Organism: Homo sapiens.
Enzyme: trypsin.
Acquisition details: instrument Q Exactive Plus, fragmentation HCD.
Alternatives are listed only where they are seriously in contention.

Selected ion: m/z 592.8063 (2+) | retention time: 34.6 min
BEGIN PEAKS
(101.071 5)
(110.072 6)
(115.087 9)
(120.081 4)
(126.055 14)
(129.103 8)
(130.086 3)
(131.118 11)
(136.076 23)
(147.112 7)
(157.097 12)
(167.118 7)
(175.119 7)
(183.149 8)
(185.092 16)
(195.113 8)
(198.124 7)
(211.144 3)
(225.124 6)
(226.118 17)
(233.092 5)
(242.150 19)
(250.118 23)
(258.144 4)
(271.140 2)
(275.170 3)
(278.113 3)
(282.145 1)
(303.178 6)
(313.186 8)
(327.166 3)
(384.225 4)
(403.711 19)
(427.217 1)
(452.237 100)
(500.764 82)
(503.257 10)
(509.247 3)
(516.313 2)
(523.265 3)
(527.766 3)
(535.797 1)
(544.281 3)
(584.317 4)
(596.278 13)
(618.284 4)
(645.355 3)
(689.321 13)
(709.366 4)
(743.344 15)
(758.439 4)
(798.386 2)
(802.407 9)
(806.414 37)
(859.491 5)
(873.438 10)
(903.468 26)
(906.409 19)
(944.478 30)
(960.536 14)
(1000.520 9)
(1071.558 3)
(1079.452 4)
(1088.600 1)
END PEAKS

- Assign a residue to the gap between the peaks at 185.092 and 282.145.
  Difference 97.053, in line with proline (P) (residue mass 97.053).

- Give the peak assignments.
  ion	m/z
y1 +K	147.11
y5	509.25
y7 +VT	709.37
y8 +P	806.41
y8^2	403.71
y9 +P	903.47
y9^2	452.24
y10 +P	1000.52
y10^2	500.76
y11^2 +S	544.28
b2 +PS	185.09
b3 +P	282.15
y1-18	129.10
y1-17	130.09
a2	157.10
int(PP-28)	167.12
int(PP)	195.11

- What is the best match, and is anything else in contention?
  PSPPPVTTSSSK (probable, 90%)

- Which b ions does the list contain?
  b2 and b3.

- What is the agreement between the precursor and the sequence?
  Error -8.8 ppm vs. calculated m/z 592.8115.

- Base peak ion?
  m/z: 452.237 | Ion: y9^2 | Description: the last 9 residues (PPVTTSSSK), charge 2+